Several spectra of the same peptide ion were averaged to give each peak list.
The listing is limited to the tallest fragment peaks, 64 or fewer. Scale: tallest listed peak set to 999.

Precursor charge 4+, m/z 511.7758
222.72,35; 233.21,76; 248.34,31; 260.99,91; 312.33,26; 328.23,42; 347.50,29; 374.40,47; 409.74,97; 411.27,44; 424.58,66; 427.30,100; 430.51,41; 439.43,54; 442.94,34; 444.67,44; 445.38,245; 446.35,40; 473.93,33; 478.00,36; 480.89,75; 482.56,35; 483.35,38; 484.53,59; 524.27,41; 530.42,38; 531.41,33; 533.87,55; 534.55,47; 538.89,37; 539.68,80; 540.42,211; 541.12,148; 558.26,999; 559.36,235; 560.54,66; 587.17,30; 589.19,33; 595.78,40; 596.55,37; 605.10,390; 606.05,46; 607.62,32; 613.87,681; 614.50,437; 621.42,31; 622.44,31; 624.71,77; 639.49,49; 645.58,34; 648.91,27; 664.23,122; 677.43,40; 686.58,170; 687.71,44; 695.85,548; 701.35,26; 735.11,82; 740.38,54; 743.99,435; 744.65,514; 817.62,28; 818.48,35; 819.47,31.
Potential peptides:
1) (+229.16)-GASLPYFTTHTDLVHR (99%)
Modified residues: a TMT 6/10/11-plex tag on the N-terminus | Bond coverage: 8 of 15 | Stretches of unproven order: G1-S3, P5-Y6, F7-H10, H15-R16
Fragment ions: 312.33 [y2]; 409.74 [y10 3+ or b6 2+]; 411.27 [y3]; 427.30 [b3-H2O]; 445.38 [b3]; 446.35 [b3 isotope]; 524.27 [y4]; 540.42 [y9 2+ or b4-H2O]; 558.26 [b4]; 559.36 [b4 isotope]; 613.87 [y10 2+]; 639.49 [y5]; 686.58 [y11-H2O 2+]; 735.11 [y12-H2O 2+]; 740.38 [y6]; 743.99 [y12 2+]; 818.48 [b6]

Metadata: The sample was taken from Zea mays. Fragmentation was carried out by CID. Fragments were measured at unit resolution, so match them within 0.5 m/z.